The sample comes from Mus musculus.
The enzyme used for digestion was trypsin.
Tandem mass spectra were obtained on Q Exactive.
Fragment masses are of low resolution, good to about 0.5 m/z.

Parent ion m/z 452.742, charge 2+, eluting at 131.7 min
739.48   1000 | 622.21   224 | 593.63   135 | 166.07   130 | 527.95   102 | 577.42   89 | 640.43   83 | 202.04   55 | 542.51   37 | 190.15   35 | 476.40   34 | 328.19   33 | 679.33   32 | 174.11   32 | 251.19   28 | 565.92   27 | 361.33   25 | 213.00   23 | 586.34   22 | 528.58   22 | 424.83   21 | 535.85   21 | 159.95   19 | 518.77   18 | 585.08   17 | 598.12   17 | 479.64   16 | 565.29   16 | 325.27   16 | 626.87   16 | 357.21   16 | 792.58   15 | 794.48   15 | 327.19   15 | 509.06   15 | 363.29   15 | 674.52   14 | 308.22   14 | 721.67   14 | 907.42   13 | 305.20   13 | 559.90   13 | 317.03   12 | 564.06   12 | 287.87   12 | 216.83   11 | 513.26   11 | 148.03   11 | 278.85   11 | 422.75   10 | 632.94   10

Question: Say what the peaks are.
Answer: 739.48: b7, 622.21: b6-H2O, 166.07: y1, 577.42: y5, 640.43: b6, 328.19: b3, 213.00: b2

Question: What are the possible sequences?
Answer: VLDPNTVF (confidence 0.95)